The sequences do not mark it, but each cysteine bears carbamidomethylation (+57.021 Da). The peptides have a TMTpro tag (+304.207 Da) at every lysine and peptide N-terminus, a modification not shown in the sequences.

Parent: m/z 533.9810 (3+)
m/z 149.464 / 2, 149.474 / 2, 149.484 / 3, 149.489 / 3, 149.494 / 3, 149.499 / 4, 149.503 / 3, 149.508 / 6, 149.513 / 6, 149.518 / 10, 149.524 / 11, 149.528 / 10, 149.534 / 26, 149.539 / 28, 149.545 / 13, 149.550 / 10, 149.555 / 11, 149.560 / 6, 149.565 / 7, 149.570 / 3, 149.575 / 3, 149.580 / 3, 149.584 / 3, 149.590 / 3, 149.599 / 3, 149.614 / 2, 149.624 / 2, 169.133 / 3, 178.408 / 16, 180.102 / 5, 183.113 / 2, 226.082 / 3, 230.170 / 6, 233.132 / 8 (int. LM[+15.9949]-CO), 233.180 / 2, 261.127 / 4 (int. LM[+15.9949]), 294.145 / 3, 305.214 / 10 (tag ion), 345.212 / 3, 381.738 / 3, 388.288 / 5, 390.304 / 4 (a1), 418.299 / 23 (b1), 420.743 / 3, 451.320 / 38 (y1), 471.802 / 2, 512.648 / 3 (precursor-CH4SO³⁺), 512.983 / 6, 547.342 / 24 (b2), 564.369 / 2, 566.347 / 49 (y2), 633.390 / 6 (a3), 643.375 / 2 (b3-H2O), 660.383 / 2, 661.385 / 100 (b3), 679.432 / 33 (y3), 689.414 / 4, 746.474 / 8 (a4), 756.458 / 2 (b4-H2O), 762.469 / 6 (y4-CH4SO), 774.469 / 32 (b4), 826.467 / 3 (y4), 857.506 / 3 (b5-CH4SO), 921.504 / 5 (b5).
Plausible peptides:
  LENLM[+15.9949]LDK, almost certain
Mods: oxidation on M5
Elemental formula: C58[13C]14H124N12[15N]4O21S
Share of listed intensity explained: 59%
Observed mass: 1598.921 Da
Stretches of unproven order: none

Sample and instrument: Sample from Homo sapiens. The enzyme used for digestion was trypsin. Instrument: Orbitrap Fusion Lumos, HCD.